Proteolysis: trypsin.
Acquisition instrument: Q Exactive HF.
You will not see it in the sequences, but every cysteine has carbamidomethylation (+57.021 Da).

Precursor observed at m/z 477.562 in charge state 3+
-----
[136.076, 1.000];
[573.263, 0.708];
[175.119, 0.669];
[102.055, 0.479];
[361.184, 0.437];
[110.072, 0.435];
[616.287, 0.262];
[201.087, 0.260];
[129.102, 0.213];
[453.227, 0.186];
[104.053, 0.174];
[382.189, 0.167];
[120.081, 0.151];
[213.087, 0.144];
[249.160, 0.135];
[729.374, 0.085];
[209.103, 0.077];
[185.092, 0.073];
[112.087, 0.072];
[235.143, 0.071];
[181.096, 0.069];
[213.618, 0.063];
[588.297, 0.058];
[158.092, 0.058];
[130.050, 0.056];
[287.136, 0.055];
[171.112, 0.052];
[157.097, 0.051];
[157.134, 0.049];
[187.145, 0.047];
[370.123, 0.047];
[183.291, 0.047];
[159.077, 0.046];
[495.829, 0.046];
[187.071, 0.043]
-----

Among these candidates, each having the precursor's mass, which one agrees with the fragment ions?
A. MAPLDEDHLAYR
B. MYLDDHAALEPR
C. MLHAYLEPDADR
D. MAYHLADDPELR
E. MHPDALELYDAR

Candidate C, MLHAYLEPDADR.

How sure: 99%
Interpreted peaks: 102.055 is imm. E, 104.053 is imm. M, 110.072 is imm. H, 112.087 is imm. R-NH3, 136.076 is imm. Y, 158.092 is y1-NH3, 159.077 is int DA-CO, 175.119 is y1, 181.096 is y3²⁺, 185.092 is int PD-CO, 187.071 is int DA, 209.103 is int HA, 213.087 is int PD, 287.136 is y5²⁺, 361.184 is y3, 382.189 is b3, 453.227 is b4, 573.263 is y5, 588.297 is a5, 616.287 is b5, 729.374 is b6